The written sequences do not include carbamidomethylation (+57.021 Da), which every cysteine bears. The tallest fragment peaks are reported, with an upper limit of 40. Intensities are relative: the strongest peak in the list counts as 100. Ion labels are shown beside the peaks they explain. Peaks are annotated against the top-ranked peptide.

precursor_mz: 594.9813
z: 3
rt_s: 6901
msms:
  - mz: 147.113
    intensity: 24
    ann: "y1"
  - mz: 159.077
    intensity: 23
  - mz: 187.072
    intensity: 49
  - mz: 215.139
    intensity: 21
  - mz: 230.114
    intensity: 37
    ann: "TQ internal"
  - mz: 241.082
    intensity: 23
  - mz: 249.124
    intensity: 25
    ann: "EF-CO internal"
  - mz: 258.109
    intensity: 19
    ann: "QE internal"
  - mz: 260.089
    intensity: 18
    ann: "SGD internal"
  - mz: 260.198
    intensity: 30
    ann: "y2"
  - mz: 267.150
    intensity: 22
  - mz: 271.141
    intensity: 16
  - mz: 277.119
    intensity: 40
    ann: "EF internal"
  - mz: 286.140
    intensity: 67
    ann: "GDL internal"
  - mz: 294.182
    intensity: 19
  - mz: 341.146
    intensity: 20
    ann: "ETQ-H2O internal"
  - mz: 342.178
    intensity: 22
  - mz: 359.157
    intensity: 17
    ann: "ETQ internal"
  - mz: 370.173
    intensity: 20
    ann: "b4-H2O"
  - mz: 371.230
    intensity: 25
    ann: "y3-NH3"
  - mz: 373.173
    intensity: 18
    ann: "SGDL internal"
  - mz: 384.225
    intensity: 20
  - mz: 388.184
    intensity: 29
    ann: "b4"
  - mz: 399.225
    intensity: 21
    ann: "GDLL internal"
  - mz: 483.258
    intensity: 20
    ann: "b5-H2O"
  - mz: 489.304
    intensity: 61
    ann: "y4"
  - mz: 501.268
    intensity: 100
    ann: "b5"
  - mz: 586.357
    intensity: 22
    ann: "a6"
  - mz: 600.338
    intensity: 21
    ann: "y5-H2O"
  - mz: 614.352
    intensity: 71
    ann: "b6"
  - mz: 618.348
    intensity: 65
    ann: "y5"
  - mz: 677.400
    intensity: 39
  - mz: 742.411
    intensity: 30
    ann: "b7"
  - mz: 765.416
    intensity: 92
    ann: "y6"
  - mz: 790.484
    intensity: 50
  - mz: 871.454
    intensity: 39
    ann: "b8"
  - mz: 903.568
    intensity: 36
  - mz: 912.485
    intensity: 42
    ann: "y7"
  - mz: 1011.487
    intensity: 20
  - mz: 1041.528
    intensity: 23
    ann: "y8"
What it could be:
* KSGDLLQEFFETQIK, probability 0.99
Modifications: none
Molecular formula: C81H127N19O26
Theoretical neutral mass: 1781.9200 Da
Error: +1.2 ppm
Share of listed intensity explained: 73%
Bonds covered: 10 of 14
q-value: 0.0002
Taxon: Fusobacterium nucleatum
Measured neutral mass: 1781.922 Da
Order not fixed by the main ion series: K1-D4, T12-Q13

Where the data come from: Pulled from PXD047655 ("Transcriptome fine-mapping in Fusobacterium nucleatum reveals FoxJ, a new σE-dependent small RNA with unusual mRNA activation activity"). The sample was taken from Fusobacterium nucleatum subsp. nucleatum ATCC 23726. Experimental condition: strain: ATCC 23726; material: cells; genome: NZ_CP028109.1. The protein sample was treated with trypsin for digestion. Instrument and fragmentation method: Orbitrap Fusion, HCD.